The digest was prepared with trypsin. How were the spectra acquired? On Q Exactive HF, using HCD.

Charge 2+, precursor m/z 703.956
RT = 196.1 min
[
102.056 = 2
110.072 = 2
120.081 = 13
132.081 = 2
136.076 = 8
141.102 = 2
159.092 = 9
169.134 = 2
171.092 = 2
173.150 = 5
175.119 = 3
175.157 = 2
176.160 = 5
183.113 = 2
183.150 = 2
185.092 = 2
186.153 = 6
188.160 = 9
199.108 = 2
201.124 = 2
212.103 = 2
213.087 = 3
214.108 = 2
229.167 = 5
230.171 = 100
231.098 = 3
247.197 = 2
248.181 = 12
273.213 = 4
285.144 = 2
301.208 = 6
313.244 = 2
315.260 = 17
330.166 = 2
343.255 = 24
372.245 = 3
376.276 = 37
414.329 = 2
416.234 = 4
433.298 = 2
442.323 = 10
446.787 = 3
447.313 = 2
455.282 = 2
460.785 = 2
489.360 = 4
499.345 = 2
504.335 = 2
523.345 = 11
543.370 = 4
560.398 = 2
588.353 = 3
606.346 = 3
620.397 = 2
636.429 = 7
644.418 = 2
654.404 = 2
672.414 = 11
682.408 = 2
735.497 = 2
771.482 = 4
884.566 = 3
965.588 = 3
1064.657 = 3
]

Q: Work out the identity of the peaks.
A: 376.28 = y1 | 523.35 = y2 | 636.43 = y3 | 735.50 = y4 | 965.59 = y6 | 1064.66 = y7 | 343.26 = b1 | 442.32 = b2 | 543.37 = b3 | 672.41 = b4 | 771.48 = b5 | 884.57 = b6 | 654.40 = b4-H2O | 315.26 = a1 | 414.33 = a2 | 644.42 = a4 | 330.17 = int(VTE) | 102.06 = immonium E | 120.08 = immonium F | 230.17 = cleaved tag

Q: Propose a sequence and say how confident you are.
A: (tmt)-IVTEVLFK(tmt), firm

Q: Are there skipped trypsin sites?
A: Zero missed sites.

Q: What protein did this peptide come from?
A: PUB domain-containing protein (EHUX00137_LOCUS22571, A0A7S3WH79), residues 60 to 67 (not unique: other genes encoding it, 1).

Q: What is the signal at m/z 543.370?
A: The ion b3 accounts for m/z 543.370: the first 3 residues (IVT), charge 1+.

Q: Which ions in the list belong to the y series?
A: y1, y2, y3, y4, y6 and y7.